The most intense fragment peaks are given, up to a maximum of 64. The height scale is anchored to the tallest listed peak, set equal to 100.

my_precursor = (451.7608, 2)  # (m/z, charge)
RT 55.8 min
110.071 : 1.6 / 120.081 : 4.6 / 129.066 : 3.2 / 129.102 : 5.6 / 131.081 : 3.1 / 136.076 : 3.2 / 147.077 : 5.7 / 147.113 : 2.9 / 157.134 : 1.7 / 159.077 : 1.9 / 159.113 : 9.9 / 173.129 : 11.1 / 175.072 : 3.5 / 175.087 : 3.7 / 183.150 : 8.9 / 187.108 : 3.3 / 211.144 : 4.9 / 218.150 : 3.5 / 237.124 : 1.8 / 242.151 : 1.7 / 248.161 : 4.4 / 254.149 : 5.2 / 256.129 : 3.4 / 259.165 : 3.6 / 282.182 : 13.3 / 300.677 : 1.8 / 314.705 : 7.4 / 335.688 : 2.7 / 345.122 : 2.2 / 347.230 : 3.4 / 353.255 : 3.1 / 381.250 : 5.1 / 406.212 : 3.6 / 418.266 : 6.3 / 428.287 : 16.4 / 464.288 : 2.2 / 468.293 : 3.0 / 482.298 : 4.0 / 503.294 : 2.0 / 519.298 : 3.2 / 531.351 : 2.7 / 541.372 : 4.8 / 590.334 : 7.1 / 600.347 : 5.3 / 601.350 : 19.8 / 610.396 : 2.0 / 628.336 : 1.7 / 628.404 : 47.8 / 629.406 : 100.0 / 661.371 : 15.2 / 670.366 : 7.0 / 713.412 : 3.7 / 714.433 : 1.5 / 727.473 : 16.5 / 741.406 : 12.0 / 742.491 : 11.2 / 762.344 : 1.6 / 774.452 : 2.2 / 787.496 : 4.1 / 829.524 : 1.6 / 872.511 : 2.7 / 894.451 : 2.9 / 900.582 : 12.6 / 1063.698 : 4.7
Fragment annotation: 147.11 -> y1, 406.21 -> y3, 519.30 -> y4, 590.33 -> y5, 661.37 -> y6, 774.45 -> y7, 129.07 -> b2, 242.15 -> b3, 129.10 -> y1-H2O
Sequence: GAIAAIMQK, 90%
PTMs: none; Intensity explained: 9%; Cleavages seen: 6 of 8; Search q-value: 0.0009; Precursor neutral mass: 901.507 Da
Probable co-eluting peptide: ASLPLAVTK, charge 2, m/z 450.28; its peaks: 159.08 -> b2, 248.16 -> y2, 347.23 -> y3, 418.27 -> y4, 482.30 -> b5, 531.35 -> y5, 628.40 -> y6

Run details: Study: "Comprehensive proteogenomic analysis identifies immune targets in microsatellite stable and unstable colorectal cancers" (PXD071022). The sample analysed here came from Homo sapiens. Sample conditions: material: primary tumor tissue (colon); clinical group: colorectal adenocarcinoma; extract: HLA class I peptides (W6/32 immunoprecipitation). Enzyme field: none; sample not digested. The instrument used was Orbitrap Ascend.